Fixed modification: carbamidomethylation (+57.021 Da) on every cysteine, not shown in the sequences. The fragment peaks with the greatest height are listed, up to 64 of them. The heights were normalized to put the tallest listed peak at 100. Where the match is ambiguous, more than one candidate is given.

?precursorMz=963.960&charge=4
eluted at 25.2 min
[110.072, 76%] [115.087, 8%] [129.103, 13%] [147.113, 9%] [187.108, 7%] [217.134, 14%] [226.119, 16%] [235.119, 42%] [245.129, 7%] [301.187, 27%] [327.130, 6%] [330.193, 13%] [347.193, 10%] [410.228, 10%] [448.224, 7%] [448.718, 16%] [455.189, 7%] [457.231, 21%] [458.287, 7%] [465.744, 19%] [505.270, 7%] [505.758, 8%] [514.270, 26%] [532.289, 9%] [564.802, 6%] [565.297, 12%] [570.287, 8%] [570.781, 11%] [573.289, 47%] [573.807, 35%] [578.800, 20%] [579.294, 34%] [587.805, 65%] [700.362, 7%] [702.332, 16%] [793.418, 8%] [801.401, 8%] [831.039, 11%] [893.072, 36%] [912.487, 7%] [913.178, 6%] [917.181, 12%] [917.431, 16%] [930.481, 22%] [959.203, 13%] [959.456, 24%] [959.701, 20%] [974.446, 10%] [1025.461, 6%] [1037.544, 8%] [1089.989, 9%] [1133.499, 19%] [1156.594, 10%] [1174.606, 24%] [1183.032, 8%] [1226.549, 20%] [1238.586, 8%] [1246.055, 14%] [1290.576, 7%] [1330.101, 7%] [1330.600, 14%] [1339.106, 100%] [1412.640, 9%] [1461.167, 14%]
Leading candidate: HPLKPDNQPFPQSVSESCPGKFKSGFPQVSMFFT (prob. 60%)
Observed mass: 3851.811 Da
Peaks accounted for: 110.072 is immonium H, 187.108 is internal-SV, 217.134 is internal-PF-CO, 226.119 is internal-QP, 235.119 is b2, 245.129 is internal-PF, 327.130 is internal-PDN, 330.193 is b3-H2O, 455.189 is internal-PDNQ, 457.231 is b8-NH3^2+, 458.287 is b4-H2O, 465.744 is b8^2+, 505.270 is b9-H2O^2+, 505.758 is b9-NH3^2+, 514.270 is b9^2+, 578.800 is b10-H2O^2+, 579.294 is b10-NH3^2+, 587.805 is b10^2+, 700.362 is b12^2+, 793.418 is b14^2+, 930.481 is b8, 1156.594 is b10-H2O, 1174.606 is b10

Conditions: Origin (species): Homo sapiens. Experimental condition: material: blood plasma. Fragment ions were generated by HCD.